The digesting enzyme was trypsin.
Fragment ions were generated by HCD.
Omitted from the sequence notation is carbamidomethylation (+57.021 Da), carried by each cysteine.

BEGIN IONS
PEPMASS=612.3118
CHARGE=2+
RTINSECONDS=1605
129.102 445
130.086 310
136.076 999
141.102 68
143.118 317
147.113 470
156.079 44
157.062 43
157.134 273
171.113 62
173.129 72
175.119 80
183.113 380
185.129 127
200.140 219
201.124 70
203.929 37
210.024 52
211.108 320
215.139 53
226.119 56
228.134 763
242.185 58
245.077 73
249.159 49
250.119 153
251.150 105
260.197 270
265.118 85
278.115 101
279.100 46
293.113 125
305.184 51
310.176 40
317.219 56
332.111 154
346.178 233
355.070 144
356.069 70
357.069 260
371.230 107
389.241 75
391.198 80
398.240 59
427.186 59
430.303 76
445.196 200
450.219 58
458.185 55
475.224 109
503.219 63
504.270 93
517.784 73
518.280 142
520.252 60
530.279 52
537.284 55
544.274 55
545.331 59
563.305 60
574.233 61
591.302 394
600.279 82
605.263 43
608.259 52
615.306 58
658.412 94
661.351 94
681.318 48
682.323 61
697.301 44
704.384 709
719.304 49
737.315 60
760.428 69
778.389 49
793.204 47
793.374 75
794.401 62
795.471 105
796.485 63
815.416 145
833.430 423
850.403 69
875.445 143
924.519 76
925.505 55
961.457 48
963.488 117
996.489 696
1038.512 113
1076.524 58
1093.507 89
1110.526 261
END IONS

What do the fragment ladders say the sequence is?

The precursor ion (m/z 612.3118, charge 2+) has a neutral mass of 1222.609 Da.

Beginning at water plus a proton (19.018), read the y ions from the C-terminus:
y1 147.113: +128.095 = K
y2 260.197: +113.084 = L/I
y3 389.241: +129.044 = E
y4 504.270: +115.029 = D
y5 591.302: +87.032 = S
y6 704.384: +113.082 = L/I
y7 833.430: +129.046 = E
y8 996.489: +163.059 = Y
y9 1110.526: +114.037 = N
Last y ion to MH+: 113.09 = L/I

b-ion ladder, read starting at the N-terminus, from a single proton (1.007):
b2 228.134: +227.127 = possibly A + R, or L/I + N, or Q + V (order not shown)
b3 391.198: +163.064 = Y

With a calculated mass of 1222.608 Da, LNYELSDEIK is the matched peptide. The masses do not tell L from I, so that choice is not read from the ladders.

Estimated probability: 0.99
Peaks accounted for: Imm-Y 136.076 | b2 228.134 | y6 704.384 | y8 996.489 | y1 147.113 | y1-H2O 129.102 | y7 833.430 | y5 591.302 | internal-LS-H2O 183.113 | b2-NH3 211.108 | y1-NH3 130.086 | y2 260.197 | y9 1110.526 | a2 200.140 | internal-ELSD 445.196 | internal-SDE 332.111 | internal-NY-CO 250.119 | y7-H2O 815.416 | internal-YE 293.113 | y3-H2O 371.230 | internal-NY 278.115 | y4 504.270 | y9-NH3 1093.507 | internal-YE-CO 265.118 | b3 391.198 | y3 389.241 | internal-DE 245.077 | internal-LS-CO 173.129 | internal-LS 201.124 | b4-NH3 503.219 | y2-H2O 242.185